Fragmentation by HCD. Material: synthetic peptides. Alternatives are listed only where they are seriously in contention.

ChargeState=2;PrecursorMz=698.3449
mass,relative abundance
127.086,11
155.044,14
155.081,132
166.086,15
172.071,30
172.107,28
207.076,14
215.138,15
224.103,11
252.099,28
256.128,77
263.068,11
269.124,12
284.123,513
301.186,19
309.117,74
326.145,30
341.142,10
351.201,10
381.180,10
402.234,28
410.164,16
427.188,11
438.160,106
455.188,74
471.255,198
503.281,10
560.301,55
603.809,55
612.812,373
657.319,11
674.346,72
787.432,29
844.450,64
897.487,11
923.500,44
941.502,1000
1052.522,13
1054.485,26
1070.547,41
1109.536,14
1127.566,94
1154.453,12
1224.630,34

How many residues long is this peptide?
It has 15 residues.

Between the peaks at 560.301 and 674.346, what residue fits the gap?
The spacing comes out at 114.045. That corresponds to asparagine (N), residue mass 114.043.

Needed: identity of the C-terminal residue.
Lysine, i.e. K.

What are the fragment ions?
- y3 +GPK, 301.186
- y4 +T, 402.234
- y5 +T, 503.281
- y6 +G, 560.301
- y7 +N, 674.346
- y8 +L, 787.432
- y9 +G, 844.450
- y10 +P, 941.502
- y10 2+, 471.255
- y11 +E, 1070.547
- y12 +G, 1127.566
- y13 +P, 1224.630
- y13 2+, 612.812
- b2 +GN, 172.071
- b3 +P, 269.124
- b4 +G, 326.145
- b5 +E, 455.188
- y7-NH3, 657.319
- y10-H2O, 923.500
- y13-H2O 2+, 603.809
- b2-NH3, 155.044
- b3-NH3, 252.099
- b4-NH3, 309.117
- b5-NH3, 438.160
- int(PG-CO), 127.086
- int(PG), 155.081
- int(TGP), 256.128
- int(PGE), 284.123
- int(GEPG), 341.142

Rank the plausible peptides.
GNPGEPGLNGTTGPK
Probability correct: 0.99

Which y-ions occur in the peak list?
y3, y4, y5, y6, y7, y8, y9, y10, y11, y12 and y13.

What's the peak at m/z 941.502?
Assignment for m/z 941.502: y10, i.e. the last 10 residues (PGLNGTTGPK), charge 1+.